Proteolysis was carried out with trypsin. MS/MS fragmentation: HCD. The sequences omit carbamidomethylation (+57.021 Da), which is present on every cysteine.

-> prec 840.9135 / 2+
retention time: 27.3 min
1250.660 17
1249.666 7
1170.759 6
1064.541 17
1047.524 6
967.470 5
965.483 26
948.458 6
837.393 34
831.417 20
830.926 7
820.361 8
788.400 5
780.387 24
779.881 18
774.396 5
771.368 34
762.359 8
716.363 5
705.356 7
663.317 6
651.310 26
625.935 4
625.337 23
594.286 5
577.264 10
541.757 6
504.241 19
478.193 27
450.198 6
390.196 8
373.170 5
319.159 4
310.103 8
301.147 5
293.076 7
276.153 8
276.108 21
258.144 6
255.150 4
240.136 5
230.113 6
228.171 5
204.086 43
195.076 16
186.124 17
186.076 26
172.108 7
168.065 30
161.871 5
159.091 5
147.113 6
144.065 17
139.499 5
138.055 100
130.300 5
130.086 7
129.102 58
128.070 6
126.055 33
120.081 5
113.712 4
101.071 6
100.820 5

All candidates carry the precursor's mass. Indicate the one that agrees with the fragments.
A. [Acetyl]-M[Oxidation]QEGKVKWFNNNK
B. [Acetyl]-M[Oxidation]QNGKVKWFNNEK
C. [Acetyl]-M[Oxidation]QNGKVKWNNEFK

Answer: B

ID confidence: 99%
Peak annotations: 147.11 y1; 276.15 y2; 390.20 y3; 504.24 y4; 651.31 y5; 837.39 y6; 965.48 y7; 1064.54 y8; 1249.67 y10; 625.34 y10(2+); 129.10 y1-H2O; 130.09 y1-NH3; 258.14 y2-H2O; 373.17 y3-NH3; 820.36 y6-NH3; 948.46 y7-NH3; 1047.52 y8-NH3; 101.07 imm(Q); 120.08 imm(F); 159.09 imm(W)